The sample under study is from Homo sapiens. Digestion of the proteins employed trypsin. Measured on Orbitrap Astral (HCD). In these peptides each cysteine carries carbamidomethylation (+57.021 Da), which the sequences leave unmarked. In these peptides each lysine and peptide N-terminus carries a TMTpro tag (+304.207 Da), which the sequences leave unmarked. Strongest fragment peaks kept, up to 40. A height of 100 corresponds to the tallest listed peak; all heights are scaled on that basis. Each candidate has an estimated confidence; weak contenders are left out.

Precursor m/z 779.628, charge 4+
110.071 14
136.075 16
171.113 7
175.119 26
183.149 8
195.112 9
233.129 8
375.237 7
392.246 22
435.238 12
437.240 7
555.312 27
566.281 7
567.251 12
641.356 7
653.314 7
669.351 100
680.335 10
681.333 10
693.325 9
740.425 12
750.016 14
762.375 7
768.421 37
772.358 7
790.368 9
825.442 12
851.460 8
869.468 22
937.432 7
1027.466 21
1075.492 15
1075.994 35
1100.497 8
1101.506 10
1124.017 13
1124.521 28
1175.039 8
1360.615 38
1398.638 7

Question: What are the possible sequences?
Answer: {"SYNVTPPPIEESHPYYQEIYNDR": "very strong"}

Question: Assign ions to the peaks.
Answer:
110.071,immonium H
136.075,immonium Y
175.119,y1
195.112,int. PP
392.246,b1
437.240,int. PPIE
555.312,b2
566.281,int. PPIEE
567.251,y4
641.356,a3
653.314,int. PPIEES
669.351,b3
680.335,y5
740.425,a4
768.421,b4
851.460,b5-H2O
869.468,b5
937.432,y7
1075.492,y17²⁺
1075.994,y17²⁺ 13C
1100.497,y8
1101.506,y8 13C
1124.017,y18²⁺
1124.521,y18²⁺ 13C
1360.615,y10